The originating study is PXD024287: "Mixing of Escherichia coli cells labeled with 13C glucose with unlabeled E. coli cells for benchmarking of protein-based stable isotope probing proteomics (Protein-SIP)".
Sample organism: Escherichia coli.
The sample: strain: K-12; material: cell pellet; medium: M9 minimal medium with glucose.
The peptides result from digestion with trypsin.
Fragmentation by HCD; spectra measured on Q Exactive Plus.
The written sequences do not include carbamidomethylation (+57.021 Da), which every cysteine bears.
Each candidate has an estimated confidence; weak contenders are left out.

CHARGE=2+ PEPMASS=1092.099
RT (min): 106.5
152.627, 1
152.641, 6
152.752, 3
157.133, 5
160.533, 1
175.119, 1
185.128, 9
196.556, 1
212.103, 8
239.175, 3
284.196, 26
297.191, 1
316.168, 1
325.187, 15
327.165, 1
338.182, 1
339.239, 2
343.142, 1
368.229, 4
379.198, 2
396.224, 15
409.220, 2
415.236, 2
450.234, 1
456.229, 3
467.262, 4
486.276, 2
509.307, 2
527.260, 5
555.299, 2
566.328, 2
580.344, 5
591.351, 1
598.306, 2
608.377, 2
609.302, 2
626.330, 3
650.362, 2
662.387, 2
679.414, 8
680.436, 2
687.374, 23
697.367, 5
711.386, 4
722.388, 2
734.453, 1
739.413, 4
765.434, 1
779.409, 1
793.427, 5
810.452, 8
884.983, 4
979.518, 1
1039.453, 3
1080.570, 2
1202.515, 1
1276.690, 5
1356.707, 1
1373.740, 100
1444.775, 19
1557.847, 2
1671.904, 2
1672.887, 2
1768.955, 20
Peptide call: AIVMPNLAPPVTTVEAAVAYR
Confidence: 0.99
Next best: -
Modified residues: none
Formula: C99H163N25O28S
Monoisotopic mass: 2182.1820 Da
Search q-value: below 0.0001
Taxon: Escherichia coli
Precursor neutral mass: 2182.183 Da
Order not shown by the fragments: A1-I2, P10-V11, T13-V14, A16-V18
Annotation:
152.627, 1 (unassigned)
152.641, 6 (unassigned)
152.752, 3 (unassigned)
157.133, 5 (a2)
160.533, 1 (unassigned)
175.119, 1 (y1)
185.128, 9 (b2)
196.556, 1 (unassigned)
212.103, 8 (internal-PN)
239.175, 3 (unassigned)
284.196, 26 (b3)
297.191, 1 (unassigned)
316.168, 1 (unassigned)
325.187, 15 (internal-PNL)
327.165, 1 (unassigned)
338.182, 1 (y2)
339.239, 2 (unassigned)
343.142, 1 (internal-MPN)
368.229, 4 (unassigned)
379.198, 2 (unassigned)
396.224, 15 (internal-PNLA)
409.220, 2 (y3)
415.236, 2 (b4)
450.234, 1 (unassigned)
456.229, 3 (internal-MPNL)
467.262, 4 (unassigned)
486.276, 2 (unassigned)
509.307, 2 (unassigned)
527.260, 5 (unassigned)
555.299, 2 (unassigned)
566.328, 2 (unassigned)
580.344, 5 (unassigned)
591.351, 1 (unassigned)
598.306, 2 (unassigned)
608.377, 2 (unassigned)
609.302, 2 (b6-17)
626.330, 3 (b6)
650.362, 2 (y6)
662.387, 2 (unassigned)
679.414, 8 (unassigned)
680.436, 2 (unassigned)
687.374, 23 (y13^2+)
697.367, 5 (unassigned)
711.386, 4 (unassigned)
722.388, 2 (b7-17)
734.453, 1 (unassigned)
739.413, 4 (b7)
765.434, 1 (unassigned)
779.409, 1 (y7)
793.427, 5 (b8-17)
810.452, 8 (b8)
884.983, 4 (y17^2+)
979.518, 1 (y9)
1039.453, 3 (unassigned)
1080.570, 2 (y10)
1202.515, 1 (unassigned)
1276.690, 5 (y12)
1356.707, 1 (y13-17)
1373.740, 100 (y13)
1444.775, 19 (y14)
1557.847, 2 (y15)
1671.904, 2 (y16)
1672.887, 2 (unassigned)
1768.955, 20 (y17)